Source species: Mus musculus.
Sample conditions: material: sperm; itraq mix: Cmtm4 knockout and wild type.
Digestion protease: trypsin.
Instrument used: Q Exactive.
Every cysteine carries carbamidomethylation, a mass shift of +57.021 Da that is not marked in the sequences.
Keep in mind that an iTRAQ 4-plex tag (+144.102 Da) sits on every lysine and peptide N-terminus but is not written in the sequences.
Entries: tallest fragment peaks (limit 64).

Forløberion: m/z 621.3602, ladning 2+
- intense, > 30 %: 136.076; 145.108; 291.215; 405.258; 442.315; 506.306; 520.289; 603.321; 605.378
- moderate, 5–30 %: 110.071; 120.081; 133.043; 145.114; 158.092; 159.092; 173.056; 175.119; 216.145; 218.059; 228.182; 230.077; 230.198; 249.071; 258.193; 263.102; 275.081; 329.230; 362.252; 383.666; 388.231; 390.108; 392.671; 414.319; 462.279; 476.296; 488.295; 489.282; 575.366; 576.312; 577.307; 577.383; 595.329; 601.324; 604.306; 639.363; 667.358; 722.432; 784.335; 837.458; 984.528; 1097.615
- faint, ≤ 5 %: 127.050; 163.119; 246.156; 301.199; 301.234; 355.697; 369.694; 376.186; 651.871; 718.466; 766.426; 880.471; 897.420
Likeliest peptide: LFDFVNAK
Confidence: almost certain, 99%
Next best: none
Mods: only the fixed ones
Formula: C54[13C]6H92N12[15N]2O14
Theoretical neutral mass: 1240.7059 Da
Precursor error: -0.1 ppm
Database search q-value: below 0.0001
Protein: FACT complex subunit SSRP1 (Ssrp1, Q08943)
Protein positions: 414-421
Order not shown by the fragments: none
Assigned peaks: 120.081 (imm(F)), 145.108 (cleaved tag), 230.198 (a1), 258.193 (b1), 291.215 (y1), 362.252 (y2), 405.258 (b2), 476.296 (y3), 520.289 (b3), 575.366 (y4), 639.363 (a4), 667.358 (b4), 722.432 (y5), 766.426 (b5), 837.458 (y6), 880.471 (b6), 984.528 (y7)